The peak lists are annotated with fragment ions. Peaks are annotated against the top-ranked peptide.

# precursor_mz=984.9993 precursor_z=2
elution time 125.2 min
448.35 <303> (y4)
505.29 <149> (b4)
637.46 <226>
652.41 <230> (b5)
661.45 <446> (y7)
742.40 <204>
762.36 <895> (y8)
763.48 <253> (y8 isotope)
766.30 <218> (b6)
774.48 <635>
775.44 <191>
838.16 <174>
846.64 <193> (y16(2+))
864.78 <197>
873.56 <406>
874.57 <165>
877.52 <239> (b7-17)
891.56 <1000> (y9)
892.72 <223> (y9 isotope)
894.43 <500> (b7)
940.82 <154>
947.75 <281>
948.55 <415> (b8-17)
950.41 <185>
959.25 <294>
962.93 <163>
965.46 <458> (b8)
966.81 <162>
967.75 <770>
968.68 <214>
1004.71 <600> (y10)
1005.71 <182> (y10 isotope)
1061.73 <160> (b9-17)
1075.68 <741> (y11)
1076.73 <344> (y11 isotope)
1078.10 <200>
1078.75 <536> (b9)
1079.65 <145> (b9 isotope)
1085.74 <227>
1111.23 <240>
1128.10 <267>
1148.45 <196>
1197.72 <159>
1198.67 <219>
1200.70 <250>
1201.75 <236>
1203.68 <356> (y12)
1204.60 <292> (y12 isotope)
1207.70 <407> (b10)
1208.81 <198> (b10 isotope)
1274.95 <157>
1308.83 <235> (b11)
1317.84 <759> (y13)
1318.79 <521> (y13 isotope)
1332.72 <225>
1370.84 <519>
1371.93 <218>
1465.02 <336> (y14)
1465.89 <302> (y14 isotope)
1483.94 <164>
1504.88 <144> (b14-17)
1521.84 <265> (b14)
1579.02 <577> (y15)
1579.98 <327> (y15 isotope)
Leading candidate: (cam)-YGINFNQALETGGVMLGK (prob. 65%)
Measured neutral mass: 1967.984 Da

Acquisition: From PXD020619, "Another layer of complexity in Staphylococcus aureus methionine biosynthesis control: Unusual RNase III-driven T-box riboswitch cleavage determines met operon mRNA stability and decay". Sample: Staphylococcus aureus subsp. aureus str. Newman. Sample details: strain: Newman; material: cells; medium: chemically defined medium without methionine; treatment: methionine addition after methionine deprivation; dose: 10 mM methionine; time: 240 min after methionine addition; method: Orbitrap Elite, label-free. The peptides come from proteins digested with trypsin. Ions fragmented via CID. Fragment masses are of low resolution, good to about 0.5 m/z.